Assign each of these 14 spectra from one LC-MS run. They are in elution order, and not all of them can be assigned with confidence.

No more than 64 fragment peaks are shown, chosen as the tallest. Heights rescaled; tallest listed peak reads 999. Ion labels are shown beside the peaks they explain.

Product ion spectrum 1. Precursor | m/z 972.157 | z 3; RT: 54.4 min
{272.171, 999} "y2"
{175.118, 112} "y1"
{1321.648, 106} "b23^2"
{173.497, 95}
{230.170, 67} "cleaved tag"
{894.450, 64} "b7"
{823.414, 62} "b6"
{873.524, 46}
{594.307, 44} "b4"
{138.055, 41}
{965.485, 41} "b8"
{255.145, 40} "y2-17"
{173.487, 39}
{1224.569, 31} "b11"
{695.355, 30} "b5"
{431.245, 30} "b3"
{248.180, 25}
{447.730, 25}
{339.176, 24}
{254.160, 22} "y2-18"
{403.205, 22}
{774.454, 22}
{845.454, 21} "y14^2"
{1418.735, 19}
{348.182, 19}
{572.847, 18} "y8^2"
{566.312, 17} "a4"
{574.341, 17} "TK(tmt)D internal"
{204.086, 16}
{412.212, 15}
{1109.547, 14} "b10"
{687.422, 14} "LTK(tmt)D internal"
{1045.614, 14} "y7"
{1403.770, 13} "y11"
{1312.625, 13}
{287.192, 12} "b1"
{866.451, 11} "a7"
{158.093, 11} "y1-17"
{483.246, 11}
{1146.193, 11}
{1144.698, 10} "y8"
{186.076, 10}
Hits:
  (tmt)-GGSYTQAAGSDSAQGSDVSLTK(tmt)DPR isolated at M+1 (almost certain)
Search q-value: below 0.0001

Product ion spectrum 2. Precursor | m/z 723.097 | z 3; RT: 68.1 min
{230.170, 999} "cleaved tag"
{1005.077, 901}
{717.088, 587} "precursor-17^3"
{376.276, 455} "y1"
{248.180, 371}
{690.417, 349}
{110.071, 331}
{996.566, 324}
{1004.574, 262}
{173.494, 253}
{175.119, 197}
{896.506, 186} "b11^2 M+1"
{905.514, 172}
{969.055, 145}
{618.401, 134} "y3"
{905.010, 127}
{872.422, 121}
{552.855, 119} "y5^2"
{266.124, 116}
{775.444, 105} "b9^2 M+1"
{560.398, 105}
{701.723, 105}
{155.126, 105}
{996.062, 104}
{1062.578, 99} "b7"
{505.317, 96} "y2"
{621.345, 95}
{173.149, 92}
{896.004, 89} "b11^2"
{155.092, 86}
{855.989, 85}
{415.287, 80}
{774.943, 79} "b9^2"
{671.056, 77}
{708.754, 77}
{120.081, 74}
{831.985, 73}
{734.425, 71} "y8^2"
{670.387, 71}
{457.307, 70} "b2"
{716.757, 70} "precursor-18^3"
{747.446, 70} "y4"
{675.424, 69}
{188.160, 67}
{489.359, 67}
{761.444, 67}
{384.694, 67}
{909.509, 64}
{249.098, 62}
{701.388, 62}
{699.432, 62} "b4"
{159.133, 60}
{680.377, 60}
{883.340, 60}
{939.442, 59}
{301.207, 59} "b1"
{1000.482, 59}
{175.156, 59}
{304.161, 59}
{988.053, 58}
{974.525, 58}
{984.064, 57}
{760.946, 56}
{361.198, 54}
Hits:
  (tmt)-ARIEAYEK(tmt)ELEK(tmt) isolated at M+1 (almost certain)
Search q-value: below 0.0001

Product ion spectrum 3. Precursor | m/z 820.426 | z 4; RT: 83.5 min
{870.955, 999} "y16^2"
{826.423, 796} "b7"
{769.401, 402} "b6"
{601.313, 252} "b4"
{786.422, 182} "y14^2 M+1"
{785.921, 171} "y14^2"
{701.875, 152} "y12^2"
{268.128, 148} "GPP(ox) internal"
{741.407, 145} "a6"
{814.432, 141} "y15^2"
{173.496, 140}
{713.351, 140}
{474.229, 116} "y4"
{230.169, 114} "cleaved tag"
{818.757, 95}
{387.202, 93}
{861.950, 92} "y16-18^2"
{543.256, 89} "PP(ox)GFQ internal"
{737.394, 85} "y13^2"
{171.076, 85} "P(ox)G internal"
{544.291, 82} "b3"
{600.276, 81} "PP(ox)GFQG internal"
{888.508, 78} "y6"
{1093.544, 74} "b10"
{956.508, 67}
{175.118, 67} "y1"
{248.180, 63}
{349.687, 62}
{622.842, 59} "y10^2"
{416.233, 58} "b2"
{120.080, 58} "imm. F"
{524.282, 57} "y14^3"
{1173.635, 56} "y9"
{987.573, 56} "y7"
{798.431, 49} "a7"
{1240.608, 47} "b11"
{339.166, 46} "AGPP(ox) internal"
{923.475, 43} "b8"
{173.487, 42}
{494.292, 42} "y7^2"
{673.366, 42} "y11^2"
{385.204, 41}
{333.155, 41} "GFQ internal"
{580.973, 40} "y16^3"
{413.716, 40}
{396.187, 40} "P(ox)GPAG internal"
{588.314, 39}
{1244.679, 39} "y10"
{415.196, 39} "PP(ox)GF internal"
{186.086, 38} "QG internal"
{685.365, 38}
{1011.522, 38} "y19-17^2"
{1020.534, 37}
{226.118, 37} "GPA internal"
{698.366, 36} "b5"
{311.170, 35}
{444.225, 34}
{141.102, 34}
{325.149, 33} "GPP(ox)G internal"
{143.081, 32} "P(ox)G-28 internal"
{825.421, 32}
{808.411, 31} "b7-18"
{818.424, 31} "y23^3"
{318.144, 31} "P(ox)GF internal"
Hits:
  (tmt)-GEQGPAGPP(ox)GFQGLP(ox)GPAGTAGEVGK(tmt)P(ox)GER (more likely than not)

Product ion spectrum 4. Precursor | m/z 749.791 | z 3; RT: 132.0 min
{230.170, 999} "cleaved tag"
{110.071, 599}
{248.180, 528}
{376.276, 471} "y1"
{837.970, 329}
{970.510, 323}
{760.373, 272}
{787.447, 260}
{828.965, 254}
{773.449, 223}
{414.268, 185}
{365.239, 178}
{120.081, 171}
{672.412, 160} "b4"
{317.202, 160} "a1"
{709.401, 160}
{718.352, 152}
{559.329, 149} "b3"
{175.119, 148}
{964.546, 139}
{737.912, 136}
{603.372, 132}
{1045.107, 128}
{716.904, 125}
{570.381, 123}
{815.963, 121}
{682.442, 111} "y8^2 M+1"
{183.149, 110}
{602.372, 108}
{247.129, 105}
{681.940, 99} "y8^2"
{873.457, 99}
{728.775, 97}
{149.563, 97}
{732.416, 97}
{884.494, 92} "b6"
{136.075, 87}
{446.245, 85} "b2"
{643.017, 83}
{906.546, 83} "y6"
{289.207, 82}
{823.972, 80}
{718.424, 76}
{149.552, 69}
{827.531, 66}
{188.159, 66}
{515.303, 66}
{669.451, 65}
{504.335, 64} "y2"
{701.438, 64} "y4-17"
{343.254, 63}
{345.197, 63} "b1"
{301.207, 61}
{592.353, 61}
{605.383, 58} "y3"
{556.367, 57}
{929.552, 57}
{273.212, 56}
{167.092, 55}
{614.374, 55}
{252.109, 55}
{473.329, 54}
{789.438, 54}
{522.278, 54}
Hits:
  (tmt)-DTLLPDK(tmt)VSTLTQK(tmt) isolated at M+1 (almost certain)
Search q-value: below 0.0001
From protein: Reticulon (RTN4, A0A8D1UIZ3)

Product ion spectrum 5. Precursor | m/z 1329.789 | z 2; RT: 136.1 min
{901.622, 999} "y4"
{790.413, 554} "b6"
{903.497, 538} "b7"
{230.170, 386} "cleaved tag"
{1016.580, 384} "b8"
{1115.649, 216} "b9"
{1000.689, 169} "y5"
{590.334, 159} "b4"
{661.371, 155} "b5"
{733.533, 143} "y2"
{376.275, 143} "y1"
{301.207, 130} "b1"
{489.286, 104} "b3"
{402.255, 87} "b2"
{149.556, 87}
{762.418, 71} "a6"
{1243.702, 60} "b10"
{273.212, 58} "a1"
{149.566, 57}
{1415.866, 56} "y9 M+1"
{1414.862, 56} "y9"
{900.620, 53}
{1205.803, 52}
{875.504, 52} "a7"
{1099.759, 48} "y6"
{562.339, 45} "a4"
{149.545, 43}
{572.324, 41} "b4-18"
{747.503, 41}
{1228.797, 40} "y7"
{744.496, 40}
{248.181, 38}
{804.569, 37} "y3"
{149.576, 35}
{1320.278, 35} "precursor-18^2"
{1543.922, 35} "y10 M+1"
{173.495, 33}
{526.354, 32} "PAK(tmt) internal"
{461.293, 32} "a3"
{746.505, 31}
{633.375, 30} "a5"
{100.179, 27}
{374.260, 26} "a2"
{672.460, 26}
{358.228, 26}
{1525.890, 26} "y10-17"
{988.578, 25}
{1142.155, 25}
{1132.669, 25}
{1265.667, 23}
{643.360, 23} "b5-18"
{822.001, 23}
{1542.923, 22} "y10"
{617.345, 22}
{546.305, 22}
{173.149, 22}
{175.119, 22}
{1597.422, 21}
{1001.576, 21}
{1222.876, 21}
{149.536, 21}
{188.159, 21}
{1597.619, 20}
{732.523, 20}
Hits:
  (tmt)-ATSTAELLVQGEEVVPAK(tmt)K(tmt) isolated at M+1 (almost certain)
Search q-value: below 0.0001

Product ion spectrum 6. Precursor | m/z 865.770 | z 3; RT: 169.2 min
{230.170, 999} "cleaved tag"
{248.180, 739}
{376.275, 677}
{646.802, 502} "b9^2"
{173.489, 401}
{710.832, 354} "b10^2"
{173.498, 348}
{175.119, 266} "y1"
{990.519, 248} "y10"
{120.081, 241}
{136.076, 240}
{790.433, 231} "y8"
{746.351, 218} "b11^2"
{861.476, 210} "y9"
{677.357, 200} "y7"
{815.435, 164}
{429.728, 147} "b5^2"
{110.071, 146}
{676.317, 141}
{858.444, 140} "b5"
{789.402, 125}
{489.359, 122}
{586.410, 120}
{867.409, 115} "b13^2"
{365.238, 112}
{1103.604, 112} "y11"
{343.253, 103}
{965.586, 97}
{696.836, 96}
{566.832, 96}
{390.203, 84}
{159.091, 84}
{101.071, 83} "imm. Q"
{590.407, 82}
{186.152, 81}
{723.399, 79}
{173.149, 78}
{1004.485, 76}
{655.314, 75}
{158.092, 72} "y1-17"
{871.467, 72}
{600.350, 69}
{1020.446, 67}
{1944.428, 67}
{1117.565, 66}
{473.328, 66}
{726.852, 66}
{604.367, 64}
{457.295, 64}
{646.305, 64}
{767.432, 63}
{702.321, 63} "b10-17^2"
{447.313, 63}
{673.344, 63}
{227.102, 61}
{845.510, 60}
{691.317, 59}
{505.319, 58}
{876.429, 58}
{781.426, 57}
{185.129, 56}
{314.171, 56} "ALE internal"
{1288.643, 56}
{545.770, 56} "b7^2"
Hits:
  (tmt)-RVEEDTMSDQALEALSASLGSR isolated at M+1 (highly likely)
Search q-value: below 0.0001

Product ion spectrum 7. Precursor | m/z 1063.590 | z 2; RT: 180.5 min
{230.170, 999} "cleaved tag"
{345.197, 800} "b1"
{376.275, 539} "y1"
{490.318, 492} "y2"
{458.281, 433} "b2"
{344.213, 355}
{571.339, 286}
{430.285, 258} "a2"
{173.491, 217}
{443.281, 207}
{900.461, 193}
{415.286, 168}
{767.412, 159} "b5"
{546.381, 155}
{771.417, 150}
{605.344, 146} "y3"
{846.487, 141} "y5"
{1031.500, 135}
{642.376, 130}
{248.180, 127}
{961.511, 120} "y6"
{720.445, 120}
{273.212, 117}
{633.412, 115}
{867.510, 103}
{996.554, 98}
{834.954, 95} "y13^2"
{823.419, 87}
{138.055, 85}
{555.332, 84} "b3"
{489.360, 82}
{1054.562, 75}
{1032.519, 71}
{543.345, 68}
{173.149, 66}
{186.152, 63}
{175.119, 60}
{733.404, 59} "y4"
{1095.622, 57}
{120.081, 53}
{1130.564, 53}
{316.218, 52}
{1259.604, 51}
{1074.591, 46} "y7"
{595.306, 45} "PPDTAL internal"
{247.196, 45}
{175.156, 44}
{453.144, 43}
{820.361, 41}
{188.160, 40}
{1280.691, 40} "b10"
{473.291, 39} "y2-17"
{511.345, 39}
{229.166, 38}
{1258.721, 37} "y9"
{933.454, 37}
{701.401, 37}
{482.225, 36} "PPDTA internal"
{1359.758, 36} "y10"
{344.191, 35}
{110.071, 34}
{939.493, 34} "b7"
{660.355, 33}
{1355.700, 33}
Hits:
  (tmt)-DLPPDTALLDLQN(deam)NK(tmt) (almost certain)
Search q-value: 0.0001

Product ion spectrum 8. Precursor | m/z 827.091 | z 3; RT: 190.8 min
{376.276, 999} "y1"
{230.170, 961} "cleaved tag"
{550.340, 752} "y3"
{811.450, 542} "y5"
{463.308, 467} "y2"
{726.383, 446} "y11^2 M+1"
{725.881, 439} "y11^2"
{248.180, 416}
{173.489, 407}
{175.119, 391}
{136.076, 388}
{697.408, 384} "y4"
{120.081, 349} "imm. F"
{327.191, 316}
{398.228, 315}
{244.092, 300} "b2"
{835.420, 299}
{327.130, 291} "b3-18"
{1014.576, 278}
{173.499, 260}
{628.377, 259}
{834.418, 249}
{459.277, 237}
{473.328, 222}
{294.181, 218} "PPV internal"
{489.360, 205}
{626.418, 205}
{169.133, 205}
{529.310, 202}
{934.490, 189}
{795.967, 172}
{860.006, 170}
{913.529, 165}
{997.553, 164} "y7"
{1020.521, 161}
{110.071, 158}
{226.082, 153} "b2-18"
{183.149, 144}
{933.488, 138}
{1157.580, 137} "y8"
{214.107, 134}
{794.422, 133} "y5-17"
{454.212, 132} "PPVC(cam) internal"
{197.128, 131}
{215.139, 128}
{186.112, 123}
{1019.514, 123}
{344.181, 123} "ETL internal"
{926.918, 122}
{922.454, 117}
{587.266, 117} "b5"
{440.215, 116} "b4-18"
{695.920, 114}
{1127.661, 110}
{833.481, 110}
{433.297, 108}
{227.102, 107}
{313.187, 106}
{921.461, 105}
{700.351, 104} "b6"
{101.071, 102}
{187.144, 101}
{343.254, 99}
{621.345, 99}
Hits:
  NETLELLSEPPVC(cam)SVNFSSK(tmt) (almost certain)
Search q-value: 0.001

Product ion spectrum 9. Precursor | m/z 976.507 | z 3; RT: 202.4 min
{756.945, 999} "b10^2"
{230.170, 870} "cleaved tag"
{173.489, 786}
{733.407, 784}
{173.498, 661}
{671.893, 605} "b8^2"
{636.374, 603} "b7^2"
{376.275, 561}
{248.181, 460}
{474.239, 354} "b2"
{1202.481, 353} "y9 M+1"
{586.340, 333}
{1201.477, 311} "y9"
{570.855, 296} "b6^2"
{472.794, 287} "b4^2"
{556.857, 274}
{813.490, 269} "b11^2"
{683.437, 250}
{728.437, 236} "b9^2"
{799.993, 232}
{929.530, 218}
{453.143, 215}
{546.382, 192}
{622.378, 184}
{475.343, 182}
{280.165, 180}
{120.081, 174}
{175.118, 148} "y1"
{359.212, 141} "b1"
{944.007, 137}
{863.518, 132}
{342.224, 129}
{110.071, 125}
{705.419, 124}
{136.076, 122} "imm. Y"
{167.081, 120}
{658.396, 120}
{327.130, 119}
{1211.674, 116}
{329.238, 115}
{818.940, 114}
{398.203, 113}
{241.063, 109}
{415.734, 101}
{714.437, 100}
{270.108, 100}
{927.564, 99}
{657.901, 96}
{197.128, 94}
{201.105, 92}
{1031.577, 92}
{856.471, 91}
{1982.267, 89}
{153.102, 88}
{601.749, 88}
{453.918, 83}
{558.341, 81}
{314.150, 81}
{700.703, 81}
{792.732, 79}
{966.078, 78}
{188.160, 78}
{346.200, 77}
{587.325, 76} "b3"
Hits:
  (tmt)-EDIK(tmt)PVMALGIVPMC(cam)SYQMER isolated at M+2 (highly likely)
  (tmt)-EDIK(tmt)PVMALGIVPMC(cam)SYQ(deam)MER isolated at M+1 (less likely)
The 1 Da shift has two readings: isotope or deamidation.
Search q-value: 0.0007

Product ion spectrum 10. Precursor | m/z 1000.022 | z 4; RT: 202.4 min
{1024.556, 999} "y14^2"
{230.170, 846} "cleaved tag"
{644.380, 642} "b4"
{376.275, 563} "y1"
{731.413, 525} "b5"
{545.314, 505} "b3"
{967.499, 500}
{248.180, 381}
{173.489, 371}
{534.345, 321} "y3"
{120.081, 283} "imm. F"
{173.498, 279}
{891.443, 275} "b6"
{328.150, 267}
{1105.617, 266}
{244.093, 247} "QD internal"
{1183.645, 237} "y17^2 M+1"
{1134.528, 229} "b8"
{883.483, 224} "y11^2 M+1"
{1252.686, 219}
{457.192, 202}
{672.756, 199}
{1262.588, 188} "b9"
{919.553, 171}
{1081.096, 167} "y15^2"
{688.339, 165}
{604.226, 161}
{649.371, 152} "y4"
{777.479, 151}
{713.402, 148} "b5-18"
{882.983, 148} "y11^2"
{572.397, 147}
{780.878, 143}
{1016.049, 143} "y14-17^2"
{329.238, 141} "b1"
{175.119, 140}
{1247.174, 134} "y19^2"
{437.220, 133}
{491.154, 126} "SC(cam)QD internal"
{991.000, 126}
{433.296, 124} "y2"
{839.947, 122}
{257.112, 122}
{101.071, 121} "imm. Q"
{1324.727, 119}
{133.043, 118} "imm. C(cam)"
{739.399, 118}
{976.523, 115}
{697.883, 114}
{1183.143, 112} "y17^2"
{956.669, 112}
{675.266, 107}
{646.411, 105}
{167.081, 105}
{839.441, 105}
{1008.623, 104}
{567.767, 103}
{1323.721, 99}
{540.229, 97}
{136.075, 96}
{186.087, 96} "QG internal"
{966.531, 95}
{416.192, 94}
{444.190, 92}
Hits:
  (tmt)-VTDVSC(cam)QDQIQGAGFLPSVLC(cam)EENK(tmt)IDTGK(tmt) isolated at M+1 (almost certain)
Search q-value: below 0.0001

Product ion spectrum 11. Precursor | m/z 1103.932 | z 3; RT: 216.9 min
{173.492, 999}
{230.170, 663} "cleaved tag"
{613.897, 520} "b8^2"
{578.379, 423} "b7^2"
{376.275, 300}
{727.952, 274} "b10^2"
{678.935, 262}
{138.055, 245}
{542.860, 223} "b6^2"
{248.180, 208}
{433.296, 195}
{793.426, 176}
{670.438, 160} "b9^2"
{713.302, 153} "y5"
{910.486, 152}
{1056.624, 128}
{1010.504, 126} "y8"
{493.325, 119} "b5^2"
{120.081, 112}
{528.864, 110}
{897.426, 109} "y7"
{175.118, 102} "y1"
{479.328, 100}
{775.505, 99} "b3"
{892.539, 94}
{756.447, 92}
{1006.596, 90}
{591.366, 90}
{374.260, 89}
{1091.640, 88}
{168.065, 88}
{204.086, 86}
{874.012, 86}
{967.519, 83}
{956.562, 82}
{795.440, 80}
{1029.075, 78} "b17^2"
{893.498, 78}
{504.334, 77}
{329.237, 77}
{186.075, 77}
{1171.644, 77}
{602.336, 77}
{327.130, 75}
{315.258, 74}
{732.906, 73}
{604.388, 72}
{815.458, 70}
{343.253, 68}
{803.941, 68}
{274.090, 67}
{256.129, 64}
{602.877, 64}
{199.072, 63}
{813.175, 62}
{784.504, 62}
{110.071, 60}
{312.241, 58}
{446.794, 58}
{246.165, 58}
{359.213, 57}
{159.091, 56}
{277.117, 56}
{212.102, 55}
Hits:
  (tmt)-STK(tmt)PIVAAIN(deam)GTC(cam)LGGGLELAISC(cam)QYR isolated at M+1 (highly likely)

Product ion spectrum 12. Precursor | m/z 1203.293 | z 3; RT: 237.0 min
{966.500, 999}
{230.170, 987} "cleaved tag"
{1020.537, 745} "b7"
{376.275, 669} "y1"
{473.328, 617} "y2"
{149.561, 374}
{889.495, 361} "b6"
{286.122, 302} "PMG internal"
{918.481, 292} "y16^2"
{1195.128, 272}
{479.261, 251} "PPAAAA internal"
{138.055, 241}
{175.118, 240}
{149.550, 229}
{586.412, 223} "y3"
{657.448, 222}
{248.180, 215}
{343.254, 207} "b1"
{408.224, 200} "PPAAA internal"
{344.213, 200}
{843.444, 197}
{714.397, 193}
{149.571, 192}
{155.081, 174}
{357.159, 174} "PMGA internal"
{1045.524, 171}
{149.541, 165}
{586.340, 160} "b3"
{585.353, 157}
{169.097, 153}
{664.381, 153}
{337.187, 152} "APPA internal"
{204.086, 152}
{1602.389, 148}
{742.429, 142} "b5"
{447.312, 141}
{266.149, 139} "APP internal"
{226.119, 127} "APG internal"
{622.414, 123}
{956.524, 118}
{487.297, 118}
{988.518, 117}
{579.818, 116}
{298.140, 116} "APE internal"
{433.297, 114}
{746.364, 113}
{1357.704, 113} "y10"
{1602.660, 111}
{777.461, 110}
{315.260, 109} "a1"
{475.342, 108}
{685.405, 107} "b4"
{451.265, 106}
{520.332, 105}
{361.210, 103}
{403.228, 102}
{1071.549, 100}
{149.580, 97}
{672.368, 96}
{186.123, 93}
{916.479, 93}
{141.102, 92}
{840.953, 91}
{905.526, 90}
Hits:
  (tmt)-IQDVGFMPMGAVAPGAPPAAAAPEATEEDLPK(tmt) isolated at M+1 (highly likely)
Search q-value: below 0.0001
From protein: Large ribosomal subunit protein bL12m (A0A8D0SYT6)

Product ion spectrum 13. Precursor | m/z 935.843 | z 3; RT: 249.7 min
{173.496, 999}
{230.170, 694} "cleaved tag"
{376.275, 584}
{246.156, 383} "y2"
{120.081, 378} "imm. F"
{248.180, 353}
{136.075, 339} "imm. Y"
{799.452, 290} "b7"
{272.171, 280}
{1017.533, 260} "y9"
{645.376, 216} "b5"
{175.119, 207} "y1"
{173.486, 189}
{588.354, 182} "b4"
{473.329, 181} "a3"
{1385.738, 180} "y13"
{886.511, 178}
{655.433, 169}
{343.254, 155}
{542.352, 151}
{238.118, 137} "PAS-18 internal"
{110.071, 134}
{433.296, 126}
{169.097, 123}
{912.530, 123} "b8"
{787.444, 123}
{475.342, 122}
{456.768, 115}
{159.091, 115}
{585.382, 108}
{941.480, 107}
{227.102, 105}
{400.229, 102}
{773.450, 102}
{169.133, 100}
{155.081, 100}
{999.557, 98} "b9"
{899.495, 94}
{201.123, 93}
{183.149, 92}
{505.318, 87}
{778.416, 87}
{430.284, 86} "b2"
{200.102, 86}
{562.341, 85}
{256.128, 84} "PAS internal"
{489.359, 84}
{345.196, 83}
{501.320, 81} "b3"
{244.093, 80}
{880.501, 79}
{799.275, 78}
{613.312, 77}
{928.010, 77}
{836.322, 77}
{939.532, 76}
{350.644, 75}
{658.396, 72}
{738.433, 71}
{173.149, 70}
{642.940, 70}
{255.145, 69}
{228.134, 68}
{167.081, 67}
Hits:
  (tmt)-VTASGPGLSTYGVPASLPVEFAIDAR isolated at M+1 (highly likely)
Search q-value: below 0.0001

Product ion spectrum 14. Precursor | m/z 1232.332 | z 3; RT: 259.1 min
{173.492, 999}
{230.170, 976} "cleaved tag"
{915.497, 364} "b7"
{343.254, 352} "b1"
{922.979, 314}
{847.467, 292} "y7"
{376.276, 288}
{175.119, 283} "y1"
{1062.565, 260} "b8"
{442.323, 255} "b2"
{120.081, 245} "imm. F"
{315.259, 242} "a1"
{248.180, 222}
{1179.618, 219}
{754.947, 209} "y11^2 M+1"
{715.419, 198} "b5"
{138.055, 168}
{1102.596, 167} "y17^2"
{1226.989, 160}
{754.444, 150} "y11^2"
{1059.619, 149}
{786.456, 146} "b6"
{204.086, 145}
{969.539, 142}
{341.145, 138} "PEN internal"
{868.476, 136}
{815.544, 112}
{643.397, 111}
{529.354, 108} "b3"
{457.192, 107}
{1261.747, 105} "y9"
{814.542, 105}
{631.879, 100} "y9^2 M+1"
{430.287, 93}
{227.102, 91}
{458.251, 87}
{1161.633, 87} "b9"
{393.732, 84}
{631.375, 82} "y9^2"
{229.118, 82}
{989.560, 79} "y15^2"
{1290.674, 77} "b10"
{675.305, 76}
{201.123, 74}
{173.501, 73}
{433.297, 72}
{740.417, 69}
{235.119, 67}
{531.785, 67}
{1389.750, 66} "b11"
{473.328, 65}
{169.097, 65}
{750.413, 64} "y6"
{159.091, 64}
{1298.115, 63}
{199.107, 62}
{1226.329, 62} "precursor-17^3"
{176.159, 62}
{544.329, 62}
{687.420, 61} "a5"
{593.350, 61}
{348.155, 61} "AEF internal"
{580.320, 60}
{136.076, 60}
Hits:
  (tmt)-IVSGEAEFVEVTPENLQDFVGK(tmt)PVFTVER isolated at M+1 (almost certain)
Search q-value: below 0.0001
From protein: Lon protease homolog, mitochondrial (LONP1, A0A8D1J7Z7)

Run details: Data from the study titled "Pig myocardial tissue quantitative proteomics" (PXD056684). The sample originates from Sus scrofa domesticus. The sample: strain: Large White; material: myocardial tissue. The protein sample was treated with trypsin for digestion. Instrument used: Orbitrap Fusion. Fragmentation used: HCD.